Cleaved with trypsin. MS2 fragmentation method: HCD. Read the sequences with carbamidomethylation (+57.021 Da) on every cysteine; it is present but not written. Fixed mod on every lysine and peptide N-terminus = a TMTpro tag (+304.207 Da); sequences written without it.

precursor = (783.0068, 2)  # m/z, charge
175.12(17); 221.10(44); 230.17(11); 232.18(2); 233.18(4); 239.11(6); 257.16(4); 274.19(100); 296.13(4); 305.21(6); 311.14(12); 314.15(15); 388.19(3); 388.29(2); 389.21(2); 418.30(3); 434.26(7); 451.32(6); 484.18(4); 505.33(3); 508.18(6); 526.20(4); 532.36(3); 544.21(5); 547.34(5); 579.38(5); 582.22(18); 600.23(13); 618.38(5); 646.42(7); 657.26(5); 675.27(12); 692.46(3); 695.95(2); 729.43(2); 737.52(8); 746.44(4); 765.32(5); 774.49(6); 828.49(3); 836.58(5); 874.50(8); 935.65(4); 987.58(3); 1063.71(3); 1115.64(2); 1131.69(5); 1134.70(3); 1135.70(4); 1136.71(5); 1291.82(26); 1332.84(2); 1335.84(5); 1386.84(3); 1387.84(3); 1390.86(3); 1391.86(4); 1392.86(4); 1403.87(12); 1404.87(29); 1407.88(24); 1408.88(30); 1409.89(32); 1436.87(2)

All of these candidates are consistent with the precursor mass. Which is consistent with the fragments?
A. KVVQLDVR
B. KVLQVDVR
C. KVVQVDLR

The answer is KVVQLDVR, option A. The number of matched b and y ions is 13 for A, 10 for B and 9 for C.

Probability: 0.99
Explained peaks: 175.12 = y1, 257.16 = y2-NH3, 274.19 = y2, 305.21 = cleaved tag, 389.21 = y3, 532.36 = b4++, 646.42 = b6++, 695.95 = b7++, 729.43 = y6, 737.52 = b1, 774.49 = prec-NH3++, 828.49 = y7, 836.58 = b2, 935.65 = b3, 1063.71 = b4, 1291.82 = b6
Further peaks fit a co-eluting peptide: ELAQQIQK [z=2] - 451.32 = y1, 547.34 = b2, 579.38 = y2, 618.38 = b3, 692.46 = y3, 746.44 = b4, 874.50 = b5, 987.58 = b6, 1115.64 = b7